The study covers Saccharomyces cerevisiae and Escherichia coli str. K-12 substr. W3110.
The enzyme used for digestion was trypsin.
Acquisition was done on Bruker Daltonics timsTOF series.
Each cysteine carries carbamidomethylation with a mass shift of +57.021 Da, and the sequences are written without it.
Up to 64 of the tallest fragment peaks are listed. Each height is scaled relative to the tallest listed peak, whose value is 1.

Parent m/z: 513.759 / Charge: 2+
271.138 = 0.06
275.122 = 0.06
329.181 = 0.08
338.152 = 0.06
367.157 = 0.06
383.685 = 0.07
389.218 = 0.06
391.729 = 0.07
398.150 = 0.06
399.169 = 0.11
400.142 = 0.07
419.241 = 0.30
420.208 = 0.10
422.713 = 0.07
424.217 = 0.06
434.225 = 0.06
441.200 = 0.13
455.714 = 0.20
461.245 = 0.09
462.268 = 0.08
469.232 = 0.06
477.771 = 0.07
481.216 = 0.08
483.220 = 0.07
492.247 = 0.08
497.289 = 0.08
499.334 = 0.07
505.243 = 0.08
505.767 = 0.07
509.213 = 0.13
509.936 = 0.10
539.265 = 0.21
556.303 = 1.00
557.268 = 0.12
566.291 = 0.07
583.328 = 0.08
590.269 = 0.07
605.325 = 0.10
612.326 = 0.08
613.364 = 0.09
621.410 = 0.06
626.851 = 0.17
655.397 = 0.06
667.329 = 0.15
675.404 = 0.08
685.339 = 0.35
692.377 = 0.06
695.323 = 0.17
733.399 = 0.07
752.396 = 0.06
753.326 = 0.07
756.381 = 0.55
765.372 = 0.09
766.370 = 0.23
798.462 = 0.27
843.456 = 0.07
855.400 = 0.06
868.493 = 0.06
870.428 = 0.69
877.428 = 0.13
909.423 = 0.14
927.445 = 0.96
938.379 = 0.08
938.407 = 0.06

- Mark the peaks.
  y3 at 419.241, y4 at 556.303, y5 at 685.339, y6 at 756.381, y7 at 870.428, y8 at 927.445, b3 at 271.138, y4-NH3 at 539.265, y5-H2O at 667.329, y8-H2O at 909.423, y8-NH3++ at 455.714, b6-H2O at 590.269, precursor-NH3++ at 505.243, int. EHM at 398.150

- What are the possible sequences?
  #1 VGNAEHMLR | 99%

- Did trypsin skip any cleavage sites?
  The peptide contains none.

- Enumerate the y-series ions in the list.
  y3, y4, y5, y6, y7 and y8.

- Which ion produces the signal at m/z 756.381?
  Peak at m/z 756.381, assigned y6: the last 6 residues (AEHMLR), charge 1+.